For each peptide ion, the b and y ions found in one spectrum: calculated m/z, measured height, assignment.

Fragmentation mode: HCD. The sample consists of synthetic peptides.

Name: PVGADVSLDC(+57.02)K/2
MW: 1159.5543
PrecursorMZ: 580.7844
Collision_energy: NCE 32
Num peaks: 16
147.113 5 y1
197.128 34 b2
254.150 17 b3
307.143 46 y2
325.187 6 b4
422.170 16 y3
440.214 11 b5
535.254 11 y4
539.282 3 b6
622.286 25 y5
721.355 17 y6
836.382 16 y7
854.425 5 b9
907.419 10 y8
964.440 100 y9
1063.509 26 y10

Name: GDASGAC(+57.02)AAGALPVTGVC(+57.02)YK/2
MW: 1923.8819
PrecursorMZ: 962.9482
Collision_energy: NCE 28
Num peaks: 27
147.113 2 y1
244.093 2 b3
310.176 3 y2
388.146 2 b5
459.183 8 b6
470.207 19 y3
569.275 3 y4
619.214 6 b7
626.297 12 y5
690.251 9 b8
727.344 24 y6
761.288 9 b9
818.310 4 b10
826.413 2 y7
841.405 2 y17++
889.347 9 b11
923.466 100 y8
1002.431 12 b12
1036.550 27 y9
1107.587 11 y10
1164.608 47 y11
1198.552 2 b14
1235.645 31 y12
1306.682 18 y13
1466.713 12 y14
1537.750 2 y15
1594.772 2 y16

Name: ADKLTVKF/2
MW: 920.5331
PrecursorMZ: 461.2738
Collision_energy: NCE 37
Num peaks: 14
166.086 86 y1
187.071 18 b2
294.181 100 y2
315.166 18 b3
368.242 7 y6++
393.250 16 y3
425.755 5 y7++
428.250 33 b4
494.297 22 y4
529.298 29 b5
607.381 26 y5
628.366 15 b6
735.476 13 y6
850.503 5 y7

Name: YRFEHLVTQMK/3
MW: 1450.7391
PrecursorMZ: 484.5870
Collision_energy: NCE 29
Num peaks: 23
136.075 6 immonium Y
147.113 29 y1
278.153 18 y2
320.172 4 b2
360.210 2 y6++
367.174 100 b5++
406.212 6 y3
423.716 59 b6++
428.739 9 y7++
467.240 2 b3
473.251 30 b7++
507.260 55 y4
523.775 17 b8++
587.804 26 b9++
596.283 52 b4
606.328 80 y5
653.324 2 b10++
719.412 38 y6
733.342 98 b5
846.426 11 b6
945.494 6 b7
1046.542 4 b8
1174.600 2 b9

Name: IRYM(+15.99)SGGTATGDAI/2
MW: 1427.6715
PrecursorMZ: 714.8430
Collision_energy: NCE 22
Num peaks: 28
132.102 5 y1
203.139 22 y2
270.192 10 b2
318.166 4 y3
375.187 9 y4
476.235 23 y5
477.229 5 b9++
527.753 14 b10++
547.272 10 y6
556.264 3 b11++
580.291 9 b4
613.777 85 b12++
648.320 2 y7
649.296 100 b13++
658.301 1 y13++
667.323 5 b5
705.341 2 y8
724.345 4 b6
762.363 2 y9
781.366 4 b7
849.395 3 y10
882.414 11 b8
953.451 33 b9
1054.499 19 b10
1111.520 6 b11
1159.494 4 y12
1226.547 16 b12
1297.584 7 b13

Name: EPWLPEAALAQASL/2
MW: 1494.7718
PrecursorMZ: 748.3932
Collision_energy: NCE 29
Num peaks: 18
132.102 23 y1
219.134 69 y2
227.103 8 b2
290.171 22 y3
413.182 13 b3
418.230 14 y4
489.267 8 y5
526.266 31 b4
602.351 5 y6
623.319 4 b5
673.388 3 y7
823.398 15 b7
894.436 100 b8
970.520 16 y10
1007.520 67 b9
1078.557 42 b10
1206.615 13 b11
1277.652 8 b12

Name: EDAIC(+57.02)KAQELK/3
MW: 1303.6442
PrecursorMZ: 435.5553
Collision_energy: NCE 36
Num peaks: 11
147.113 71 y1
245.077 10 b2
260.197 64 y2
358.719 16 y6++
389.239 12 y3
438.734 56 y7++
495.276 10 y8++
517.298 16 y4
588.335 100 y5
716.430 44 y6
876.461 38 y7

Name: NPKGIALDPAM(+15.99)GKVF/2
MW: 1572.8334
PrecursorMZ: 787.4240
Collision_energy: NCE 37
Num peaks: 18
166.086 23 y1
212.103 35 b2
265.155 20 y2
340.198 62 b3
393.250 23 y3
397.219 100 b4
405.229 12 b8++
450.271 18 y4
453.756 26 b9++
510.303 46 b5
581.341 42 b6
597.307 24 y5
694.425 34 b7
765.396 97 y7
809.452 91 b8
906.504 22 b9
977.541 34 b10
1234.650 14 y12